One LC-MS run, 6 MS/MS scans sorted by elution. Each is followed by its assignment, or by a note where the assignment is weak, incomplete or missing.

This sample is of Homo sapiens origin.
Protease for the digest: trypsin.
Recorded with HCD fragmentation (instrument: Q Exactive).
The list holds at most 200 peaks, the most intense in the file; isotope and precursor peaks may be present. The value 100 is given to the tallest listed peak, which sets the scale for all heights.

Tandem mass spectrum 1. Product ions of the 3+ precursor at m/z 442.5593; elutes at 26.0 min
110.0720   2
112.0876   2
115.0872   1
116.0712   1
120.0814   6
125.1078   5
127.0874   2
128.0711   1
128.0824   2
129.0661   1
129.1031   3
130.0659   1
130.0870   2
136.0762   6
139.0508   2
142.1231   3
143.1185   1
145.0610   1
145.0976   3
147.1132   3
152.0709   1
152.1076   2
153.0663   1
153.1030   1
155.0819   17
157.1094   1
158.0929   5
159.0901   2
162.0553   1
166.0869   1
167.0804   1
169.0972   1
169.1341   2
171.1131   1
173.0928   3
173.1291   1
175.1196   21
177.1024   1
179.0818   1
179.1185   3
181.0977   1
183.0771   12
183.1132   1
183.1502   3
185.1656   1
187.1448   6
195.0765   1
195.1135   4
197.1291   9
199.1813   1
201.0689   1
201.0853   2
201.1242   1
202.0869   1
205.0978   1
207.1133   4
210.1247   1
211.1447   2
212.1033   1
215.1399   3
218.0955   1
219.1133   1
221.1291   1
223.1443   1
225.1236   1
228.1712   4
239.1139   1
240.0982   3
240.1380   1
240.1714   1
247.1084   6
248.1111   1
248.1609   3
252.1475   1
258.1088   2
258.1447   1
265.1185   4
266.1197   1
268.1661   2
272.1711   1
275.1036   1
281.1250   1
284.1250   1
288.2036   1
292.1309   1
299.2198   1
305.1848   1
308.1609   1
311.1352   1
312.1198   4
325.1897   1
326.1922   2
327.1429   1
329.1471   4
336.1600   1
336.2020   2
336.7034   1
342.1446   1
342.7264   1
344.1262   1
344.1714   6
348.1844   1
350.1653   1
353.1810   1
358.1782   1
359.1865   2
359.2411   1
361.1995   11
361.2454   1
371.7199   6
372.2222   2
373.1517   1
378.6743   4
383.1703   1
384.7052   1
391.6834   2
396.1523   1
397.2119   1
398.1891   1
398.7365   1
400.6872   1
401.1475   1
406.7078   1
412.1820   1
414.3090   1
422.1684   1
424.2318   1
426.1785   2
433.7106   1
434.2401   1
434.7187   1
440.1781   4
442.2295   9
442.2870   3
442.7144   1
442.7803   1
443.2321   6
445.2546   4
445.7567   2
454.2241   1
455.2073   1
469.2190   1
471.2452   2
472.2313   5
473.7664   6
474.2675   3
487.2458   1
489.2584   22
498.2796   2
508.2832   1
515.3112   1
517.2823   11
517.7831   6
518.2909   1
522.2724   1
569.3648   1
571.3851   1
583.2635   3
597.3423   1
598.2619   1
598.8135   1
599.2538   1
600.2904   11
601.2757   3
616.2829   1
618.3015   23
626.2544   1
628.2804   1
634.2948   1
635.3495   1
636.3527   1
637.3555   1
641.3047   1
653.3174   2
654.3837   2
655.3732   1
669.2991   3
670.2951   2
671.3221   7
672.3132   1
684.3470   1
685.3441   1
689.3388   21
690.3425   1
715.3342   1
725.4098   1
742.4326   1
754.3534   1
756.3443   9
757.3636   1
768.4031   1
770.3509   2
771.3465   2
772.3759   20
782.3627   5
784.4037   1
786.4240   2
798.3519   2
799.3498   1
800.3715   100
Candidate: EYSGFAGVSRPR [probable, 90%]
Mods: none; Theoretical neutral mass: 1324.6524 Da; Error: +2.8 ppm; Matched intensity: 16%
What each peak is:
112.0876 R-NH3 immonium
120.0814 F immonium
136.0762 Y immonium
157.1094 y1-H2O
158.0929 y1-NH3
175.1196 y1
265.1185 a2
266.1197 a2 M+1
272.1711 y2
275.1036 b2-H2O
336.2020 y6++
336.7034 y6++ M+1
371.7199 y7++
372.2222 y7++ M+1
445.2546 y8++
445.7567 y8++ M+1
473.7664 y9++
474.2675 y9++ M+1
498.2796 y4-NH3
515.3112 y4
517.2823 y10++
517.7831 y10++ M+1
597.3423 y5-NH3
598.8135 y11++
725.4098 y7-NH3
742.4326 y7

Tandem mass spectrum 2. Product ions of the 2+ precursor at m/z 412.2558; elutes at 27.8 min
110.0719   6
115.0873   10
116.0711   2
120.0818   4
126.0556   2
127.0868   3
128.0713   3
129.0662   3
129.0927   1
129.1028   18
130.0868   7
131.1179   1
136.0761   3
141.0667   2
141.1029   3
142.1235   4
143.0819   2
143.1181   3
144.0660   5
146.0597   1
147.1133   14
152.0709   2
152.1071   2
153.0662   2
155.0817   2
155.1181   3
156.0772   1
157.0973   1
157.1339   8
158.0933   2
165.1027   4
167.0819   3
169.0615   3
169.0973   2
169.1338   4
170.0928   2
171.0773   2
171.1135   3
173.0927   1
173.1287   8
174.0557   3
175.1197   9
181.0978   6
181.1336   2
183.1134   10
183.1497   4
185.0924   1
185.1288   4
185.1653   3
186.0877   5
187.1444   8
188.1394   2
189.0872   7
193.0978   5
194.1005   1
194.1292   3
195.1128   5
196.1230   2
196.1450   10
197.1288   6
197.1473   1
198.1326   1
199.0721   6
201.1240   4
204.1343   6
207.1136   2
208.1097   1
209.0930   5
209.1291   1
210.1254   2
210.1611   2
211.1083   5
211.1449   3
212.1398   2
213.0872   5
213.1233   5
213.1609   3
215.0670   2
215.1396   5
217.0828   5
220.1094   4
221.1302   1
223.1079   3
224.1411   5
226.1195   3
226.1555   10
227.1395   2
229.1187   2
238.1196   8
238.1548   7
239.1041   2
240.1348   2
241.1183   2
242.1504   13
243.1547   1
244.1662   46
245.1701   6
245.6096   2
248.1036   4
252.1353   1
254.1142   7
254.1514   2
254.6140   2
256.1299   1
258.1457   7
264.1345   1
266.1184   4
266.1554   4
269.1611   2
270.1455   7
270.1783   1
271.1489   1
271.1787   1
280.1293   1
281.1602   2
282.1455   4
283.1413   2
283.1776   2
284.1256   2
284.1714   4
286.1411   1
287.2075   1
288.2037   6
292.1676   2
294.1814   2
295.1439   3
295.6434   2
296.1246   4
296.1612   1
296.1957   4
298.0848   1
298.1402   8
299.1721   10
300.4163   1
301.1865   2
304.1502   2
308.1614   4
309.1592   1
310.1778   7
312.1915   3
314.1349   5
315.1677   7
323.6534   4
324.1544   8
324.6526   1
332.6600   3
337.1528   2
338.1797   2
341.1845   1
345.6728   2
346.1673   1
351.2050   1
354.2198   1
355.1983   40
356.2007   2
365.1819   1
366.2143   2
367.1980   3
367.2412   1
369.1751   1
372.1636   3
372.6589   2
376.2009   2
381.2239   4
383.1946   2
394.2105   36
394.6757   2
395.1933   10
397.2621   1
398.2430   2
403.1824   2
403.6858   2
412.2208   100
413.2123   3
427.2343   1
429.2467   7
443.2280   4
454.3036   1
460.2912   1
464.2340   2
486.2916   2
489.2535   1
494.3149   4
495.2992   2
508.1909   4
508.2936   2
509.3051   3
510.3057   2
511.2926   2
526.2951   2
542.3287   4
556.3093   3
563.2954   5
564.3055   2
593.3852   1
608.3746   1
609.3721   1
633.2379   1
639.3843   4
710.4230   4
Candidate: IALHIEK [unlikely, 30%]
What each peak is:
110.0719 H immonium
129.1028 y1-H2O
130.0868 y1-NH3
147.1133 y1
157.1339 a2
185.1288 b2
258.1457 y2-H2O
508.2936 y4-H2O
526.2951 y4
639.3843 y5
710.4230 y6

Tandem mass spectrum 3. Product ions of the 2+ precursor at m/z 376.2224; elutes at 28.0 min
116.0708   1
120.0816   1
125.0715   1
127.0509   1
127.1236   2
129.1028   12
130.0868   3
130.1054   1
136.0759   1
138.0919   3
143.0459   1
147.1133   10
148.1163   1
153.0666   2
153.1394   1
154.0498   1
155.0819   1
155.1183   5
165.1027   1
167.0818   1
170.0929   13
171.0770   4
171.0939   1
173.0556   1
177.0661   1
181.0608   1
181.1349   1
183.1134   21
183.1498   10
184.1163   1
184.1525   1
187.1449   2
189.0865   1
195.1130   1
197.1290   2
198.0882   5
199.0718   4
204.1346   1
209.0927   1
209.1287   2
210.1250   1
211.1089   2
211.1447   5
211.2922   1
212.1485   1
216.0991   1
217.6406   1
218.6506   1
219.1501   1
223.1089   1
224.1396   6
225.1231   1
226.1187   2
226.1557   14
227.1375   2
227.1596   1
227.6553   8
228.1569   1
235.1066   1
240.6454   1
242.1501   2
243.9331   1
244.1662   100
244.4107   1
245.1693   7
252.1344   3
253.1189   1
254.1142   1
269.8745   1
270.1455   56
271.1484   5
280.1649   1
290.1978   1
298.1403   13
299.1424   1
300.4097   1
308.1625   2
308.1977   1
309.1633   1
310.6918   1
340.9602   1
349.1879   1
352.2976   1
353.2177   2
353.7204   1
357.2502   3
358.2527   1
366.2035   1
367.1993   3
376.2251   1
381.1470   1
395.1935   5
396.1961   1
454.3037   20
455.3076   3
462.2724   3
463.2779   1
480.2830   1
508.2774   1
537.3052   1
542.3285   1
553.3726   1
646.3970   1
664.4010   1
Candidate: D[-18.0106]TVPIPK [possible, 45%]; else DT[-18.0106]VPIPK [possible, 40%]
From protein: Phosphoenolpyruvate carboxykinase, cytosolic [GTP] (PCK1, P35558)
What each peak is (top candidate):
129.1028 y1-H2O
130.0868 y1-NH3
130.1054 y1-H2O M+1
147.1133 y1
148.1163 y1 M+1
171.0770 a2
181.0608 b2-H2O
183.1498 int. PI-CO
184.1525 int. PI-CO M+1
197.1290 int. VP
199.0718 b2
211.1447 int. PI
212.1485 int. PI M+1
226.1557 y2-H2O
227.1375 y2-NH3
227.1596 y2-H2O M+1
227.6553 y4++
228.1569 y4++ M+1
244.1662 y2
245.1693 y2 M+1
270.1455 a3
271.1484 a3 M+1
298.1403 b3
299.1424 b3 M+1
308.1977 int. PIP
357.2502 y3
358.2527 y3 M+1
367.1993 a4
376.2251 p++
395.1935 b4
396.1961 b4 M+1
454.3037 y4
455.3076 y4 M+1
480.2830 a5
508.2774 b5
553.3726 y5

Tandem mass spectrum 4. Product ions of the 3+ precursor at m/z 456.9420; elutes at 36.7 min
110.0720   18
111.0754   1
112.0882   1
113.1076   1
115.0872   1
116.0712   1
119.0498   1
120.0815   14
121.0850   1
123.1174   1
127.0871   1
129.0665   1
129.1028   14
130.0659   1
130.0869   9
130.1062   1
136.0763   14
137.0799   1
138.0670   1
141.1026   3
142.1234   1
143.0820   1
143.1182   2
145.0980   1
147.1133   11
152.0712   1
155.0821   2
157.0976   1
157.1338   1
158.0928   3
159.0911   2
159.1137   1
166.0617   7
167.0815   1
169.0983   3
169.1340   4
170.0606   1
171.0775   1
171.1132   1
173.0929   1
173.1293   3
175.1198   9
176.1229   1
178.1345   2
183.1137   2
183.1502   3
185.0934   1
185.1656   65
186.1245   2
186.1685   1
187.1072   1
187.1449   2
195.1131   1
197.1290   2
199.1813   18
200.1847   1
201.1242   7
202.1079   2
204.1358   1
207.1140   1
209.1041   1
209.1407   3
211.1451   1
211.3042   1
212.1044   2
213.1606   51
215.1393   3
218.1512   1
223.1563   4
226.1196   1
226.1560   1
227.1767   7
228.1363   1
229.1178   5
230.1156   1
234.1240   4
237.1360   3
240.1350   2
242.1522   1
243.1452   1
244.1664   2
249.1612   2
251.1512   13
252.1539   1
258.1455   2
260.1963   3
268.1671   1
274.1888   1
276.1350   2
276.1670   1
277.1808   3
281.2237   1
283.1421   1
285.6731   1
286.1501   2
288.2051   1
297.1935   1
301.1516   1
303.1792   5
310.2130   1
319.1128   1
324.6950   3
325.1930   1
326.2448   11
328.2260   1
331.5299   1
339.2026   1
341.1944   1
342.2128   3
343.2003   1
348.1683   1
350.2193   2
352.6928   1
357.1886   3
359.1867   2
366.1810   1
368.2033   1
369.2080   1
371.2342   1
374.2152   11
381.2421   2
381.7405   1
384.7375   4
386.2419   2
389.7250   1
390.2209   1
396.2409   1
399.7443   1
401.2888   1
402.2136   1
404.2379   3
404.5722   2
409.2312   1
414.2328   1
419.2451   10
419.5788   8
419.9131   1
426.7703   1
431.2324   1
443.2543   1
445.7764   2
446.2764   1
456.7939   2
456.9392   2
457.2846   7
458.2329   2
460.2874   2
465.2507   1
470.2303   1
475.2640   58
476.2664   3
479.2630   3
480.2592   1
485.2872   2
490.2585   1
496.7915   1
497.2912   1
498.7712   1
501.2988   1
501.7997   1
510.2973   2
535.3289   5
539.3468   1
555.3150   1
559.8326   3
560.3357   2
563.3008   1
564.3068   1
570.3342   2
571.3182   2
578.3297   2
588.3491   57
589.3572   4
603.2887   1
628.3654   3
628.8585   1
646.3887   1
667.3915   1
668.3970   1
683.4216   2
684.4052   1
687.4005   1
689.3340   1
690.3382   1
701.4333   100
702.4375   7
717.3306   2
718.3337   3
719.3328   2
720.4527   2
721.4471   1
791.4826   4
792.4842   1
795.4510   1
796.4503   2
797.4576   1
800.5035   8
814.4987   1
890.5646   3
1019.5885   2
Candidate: LHVEVAK[+57.0215]FQLK [likely, 75%]
What each peak is:
110.0720 H immonium
111.0754 H immonium M+1
120.0815 F immonium
121.0850 F immonium M+1
129.1028 y1-H2O
130.0869 y1-NH3
130.1062 y1-H2O M+1
147.1133 y1
223.1563 a2
240.1350 b4++
251.1512 b2
252.1539 b2 M+1
260.1963 y2
268.1671 y4++
350.2193 b3
371.2342 y3-NH3
396.2409 y6++
409.2312 b7-NH3++
419.2451 y10+++
419.5788 y10+++ M+1
419.9131 y10+++ M+2
445.7764 y7++
446.2764 y7++ M+1
456.9392 p+++
479.2630 b4
501.2988 y8-H2O++
501.7997 y8-H2O++ M+1
510.2973 y8++
535.3289 y4
555.3150 b9++
559.8326 y9++
560.3357 y9++ M+1
578.3297 b5
628.3654 y10++
720.4527 y5
791.4826 y6
792.4842 y6 M+1
1019.5885 y8

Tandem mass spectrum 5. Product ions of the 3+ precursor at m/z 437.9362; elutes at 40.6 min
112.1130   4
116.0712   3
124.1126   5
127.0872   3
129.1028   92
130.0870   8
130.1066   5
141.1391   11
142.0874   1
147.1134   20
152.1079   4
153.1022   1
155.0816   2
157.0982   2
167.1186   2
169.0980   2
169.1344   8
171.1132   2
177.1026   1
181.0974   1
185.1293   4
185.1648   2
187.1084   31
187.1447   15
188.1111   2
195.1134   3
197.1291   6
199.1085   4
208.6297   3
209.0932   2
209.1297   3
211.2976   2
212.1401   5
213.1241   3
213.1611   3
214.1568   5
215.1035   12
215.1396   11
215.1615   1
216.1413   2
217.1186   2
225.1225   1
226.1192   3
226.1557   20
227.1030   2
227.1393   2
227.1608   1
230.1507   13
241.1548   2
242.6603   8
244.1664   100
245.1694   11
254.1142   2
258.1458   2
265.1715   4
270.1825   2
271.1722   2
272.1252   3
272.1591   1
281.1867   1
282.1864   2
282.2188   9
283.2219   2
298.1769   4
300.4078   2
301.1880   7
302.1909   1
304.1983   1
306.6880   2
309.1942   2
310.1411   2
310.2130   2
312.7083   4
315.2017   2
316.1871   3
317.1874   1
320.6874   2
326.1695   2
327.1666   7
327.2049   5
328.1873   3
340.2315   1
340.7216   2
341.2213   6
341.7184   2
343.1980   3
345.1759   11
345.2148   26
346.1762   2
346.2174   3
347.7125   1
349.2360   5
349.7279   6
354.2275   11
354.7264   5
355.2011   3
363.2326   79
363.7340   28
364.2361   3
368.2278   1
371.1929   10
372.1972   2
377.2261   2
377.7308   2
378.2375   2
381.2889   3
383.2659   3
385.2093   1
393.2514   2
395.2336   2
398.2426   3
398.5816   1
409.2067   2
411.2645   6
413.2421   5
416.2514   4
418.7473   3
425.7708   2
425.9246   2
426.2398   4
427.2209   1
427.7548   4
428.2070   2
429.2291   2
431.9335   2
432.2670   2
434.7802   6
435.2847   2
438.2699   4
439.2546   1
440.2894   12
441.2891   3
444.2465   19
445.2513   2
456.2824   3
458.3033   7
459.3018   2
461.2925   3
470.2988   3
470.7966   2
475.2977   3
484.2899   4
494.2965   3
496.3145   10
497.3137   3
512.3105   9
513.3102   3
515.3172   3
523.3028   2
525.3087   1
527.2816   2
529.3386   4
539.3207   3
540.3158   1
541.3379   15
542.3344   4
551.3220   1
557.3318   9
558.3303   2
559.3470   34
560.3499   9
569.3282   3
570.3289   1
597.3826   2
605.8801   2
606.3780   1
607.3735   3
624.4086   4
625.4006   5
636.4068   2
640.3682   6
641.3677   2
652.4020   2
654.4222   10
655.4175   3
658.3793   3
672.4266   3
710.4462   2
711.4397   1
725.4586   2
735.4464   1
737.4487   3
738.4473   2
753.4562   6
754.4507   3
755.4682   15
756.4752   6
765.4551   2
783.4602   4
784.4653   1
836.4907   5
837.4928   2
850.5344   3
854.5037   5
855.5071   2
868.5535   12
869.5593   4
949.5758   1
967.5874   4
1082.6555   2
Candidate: TKDVLTIT[-18.0106]LTPK [possible, 55%]; else TKDVLT[-18.0106]ITLTPK [unlikely, 25%]
What each peak is (top candidate):
129.1028 y1-H2O
130.0870 y1-NH3
130.1066 y1-H2O M+1
147.1134 y1
212.1401 b2-H2O
213.1241 b2-NH3
226.1557 y2-H2O
227.1393 y2-NH3
227.1608 y2-H2O M+1
230.1507 b2
244.1664 y2
245.1694 y2 M+1
271.1722 y5++
298.1769 int. TIT[-18.0106]
310.2130 int. IT[-18.0106]L
320.6874 b6-H2O++
327.1666 b3-H2O
327.2049 y3-H2O
328.1873 y3-NH3
343.1980 int. KDV
345.1759 b3
345.2148 y3
346.1762 b3 M+1
346.2174 y3 M+1
377.2261 b7-H2O++
377.7308 b7-H2O++ M+1
378.2375 y7++
395.2336 int. T[-18.0106]LTP
411.2645 int. LTIT[-18.0106]
416.2514 a4
418.7473 b8-H2O++
425.7708 y8-H2O++
426.2398 b4-H2O
427.2209 b4-NH3
427.7548 b8++
431.9335 p-H2O+++
432.2670 p-H2O+++ M+1
434.7802 y8++
435.2847 y8++ M+1
440.2894 y4-H2O
441.2891 y4-H2O M+1
444.2465 b4
445.2513 b4 M+1
456.2824 int. KDVL
458.3033 y4
529.3386 a5
539.3207 b5-H2O
541.3379 y5
557.3318 b5
558.3303 b5 M+1
605.8801 y11++
606.3780 y11++ M+1
636.4068 y6-H2O
640.3682 b6-H2O
641.3677 b6-H2O M+1
654.4222 y6
658.3793 b6
753.4562 b7-H2O
755.4682 y7
756.4752 y7 M+1
836.4907 b8-H2O
837.4928 b8-H2O M+1
854.5037 b8
855.5071 b8 M+1
868.5535 y8
869.5593 y8 M+1
949.5758 b9-H2O
967.5874 b9
1082.6555 y10

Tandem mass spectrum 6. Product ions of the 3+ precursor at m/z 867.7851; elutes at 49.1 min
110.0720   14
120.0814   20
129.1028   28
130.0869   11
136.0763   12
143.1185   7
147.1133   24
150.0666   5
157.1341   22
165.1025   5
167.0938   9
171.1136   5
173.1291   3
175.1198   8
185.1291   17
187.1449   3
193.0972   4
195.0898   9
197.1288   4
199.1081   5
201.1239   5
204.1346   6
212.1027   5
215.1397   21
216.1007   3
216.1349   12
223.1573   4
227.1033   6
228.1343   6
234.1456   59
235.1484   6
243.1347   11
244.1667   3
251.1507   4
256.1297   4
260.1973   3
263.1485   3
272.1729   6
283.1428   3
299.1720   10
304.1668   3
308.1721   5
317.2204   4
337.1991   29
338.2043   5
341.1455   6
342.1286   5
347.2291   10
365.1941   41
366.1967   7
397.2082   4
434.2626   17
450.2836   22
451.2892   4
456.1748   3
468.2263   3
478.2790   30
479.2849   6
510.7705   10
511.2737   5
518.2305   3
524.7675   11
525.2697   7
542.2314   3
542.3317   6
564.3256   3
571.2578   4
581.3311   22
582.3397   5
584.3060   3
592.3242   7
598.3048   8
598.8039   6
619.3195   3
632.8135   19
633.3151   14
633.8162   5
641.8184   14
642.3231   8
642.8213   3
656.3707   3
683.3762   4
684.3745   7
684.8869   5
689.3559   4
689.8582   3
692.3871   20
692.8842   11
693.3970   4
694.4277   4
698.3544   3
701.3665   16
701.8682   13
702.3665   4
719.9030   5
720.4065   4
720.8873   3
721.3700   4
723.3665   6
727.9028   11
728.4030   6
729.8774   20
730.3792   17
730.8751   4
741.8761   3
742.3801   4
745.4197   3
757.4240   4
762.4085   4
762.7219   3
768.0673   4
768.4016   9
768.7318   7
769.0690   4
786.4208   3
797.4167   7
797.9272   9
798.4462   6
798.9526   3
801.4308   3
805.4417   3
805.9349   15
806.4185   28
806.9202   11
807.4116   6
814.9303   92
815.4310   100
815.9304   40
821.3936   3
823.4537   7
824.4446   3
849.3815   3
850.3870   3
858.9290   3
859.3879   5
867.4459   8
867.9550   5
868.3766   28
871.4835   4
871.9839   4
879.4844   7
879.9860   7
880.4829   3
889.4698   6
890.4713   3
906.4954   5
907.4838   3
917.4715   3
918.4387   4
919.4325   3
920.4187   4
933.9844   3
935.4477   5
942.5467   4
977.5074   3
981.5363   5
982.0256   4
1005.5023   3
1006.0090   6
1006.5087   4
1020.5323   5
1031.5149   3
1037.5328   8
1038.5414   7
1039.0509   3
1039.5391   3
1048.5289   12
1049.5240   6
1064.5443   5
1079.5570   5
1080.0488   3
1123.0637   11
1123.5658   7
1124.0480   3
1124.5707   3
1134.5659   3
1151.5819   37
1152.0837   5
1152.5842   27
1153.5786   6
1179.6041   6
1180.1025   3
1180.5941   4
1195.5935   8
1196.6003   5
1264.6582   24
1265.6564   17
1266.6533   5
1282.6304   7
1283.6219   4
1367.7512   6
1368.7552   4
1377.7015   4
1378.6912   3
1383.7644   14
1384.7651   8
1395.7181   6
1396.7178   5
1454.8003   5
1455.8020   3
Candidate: FSSWIGGSILASLGTFQQM[+57.0215]WISK [possible, 40%]
What each peak is:
120.0814 F immonium
129.1028 y1-H2O
130.0869 y1-NH3
147.1133 y1
216.1349 y2-H2O
234.1456 y2
235.1484 y2 M+1
347.2291 y3
632.8135 y10-H2O++
633.3151 y10-H2O++ M+1
633.8162 y10-H2O++ M+2
641.8184 y10++
642.3231 y10++ M+1
642.8213 y10++ M+2
689.3559 y11-H2O++
689.8582 y11-H2O++ M+1
698.3544 y11++
721.3700 y5
741.8761 y12++
742.3801 y12++ M+1
768.4016 y13-H2O++
933.9844 y16++
982.0256 y18-H2O++
1282.6304 y10
1377.7015 y11-H2O
1395.7181 y11
1396.7178 y11 M+1